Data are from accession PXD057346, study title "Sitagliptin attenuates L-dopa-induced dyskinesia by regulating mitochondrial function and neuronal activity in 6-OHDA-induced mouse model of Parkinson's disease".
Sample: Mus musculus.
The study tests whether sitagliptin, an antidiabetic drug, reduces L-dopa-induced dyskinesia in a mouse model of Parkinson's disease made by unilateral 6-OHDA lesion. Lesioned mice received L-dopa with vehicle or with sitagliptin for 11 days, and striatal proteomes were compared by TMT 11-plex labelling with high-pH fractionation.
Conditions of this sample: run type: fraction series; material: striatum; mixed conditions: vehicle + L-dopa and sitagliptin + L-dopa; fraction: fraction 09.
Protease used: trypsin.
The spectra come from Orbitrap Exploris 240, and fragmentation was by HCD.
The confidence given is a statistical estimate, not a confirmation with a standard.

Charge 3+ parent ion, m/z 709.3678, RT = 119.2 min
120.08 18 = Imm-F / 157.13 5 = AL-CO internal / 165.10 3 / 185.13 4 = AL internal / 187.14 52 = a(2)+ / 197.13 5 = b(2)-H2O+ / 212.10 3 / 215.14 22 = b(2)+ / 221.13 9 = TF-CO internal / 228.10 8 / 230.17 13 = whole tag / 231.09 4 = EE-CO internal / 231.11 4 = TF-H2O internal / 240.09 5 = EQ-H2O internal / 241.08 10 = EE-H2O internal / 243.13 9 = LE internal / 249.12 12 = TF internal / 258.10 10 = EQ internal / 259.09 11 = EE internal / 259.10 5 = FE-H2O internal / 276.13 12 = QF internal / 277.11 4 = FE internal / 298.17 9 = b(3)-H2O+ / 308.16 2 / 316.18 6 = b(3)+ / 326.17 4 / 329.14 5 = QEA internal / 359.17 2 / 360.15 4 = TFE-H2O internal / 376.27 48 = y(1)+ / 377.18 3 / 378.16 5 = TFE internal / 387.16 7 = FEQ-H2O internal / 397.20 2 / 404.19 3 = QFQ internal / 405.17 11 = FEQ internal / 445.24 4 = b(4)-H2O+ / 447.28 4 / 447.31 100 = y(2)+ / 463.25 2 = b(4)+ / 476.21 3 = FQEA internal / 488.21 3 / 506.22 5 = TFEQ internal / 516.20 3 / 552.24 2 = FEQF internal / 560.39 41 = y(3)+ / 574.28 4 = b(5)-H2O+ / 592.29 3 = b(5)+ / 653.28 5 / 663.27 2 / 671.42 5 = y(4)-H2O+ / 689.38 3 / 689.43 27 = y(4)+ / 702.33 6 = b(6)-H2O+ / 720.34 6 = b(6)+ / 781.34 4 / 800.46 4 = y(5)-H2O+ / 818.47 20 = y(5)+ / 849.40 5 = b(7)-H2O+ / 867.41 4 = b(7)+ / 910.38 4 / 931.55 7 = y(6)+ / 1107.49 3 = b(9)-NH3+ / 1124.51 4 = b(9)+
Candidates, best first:
* TITFEQFQEALEELAK(tmt): 0.99
Elemental formula: C94[13C]4H153N20[15N]O31
Theoretical neutral mass: 2125.1146 Da
Error: -15.5 ppm
Matched intensity: 91%
Bond coverage: 13 of 15
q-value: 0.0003
Protein: Tubulin polymerization-promoting protein (Tppp, Q7TQD2)
Taxon: Mus musculus
Measured neutral mass: 2125.082 Da
Order not fixed by the main ion series: T1-I2, Q8-E9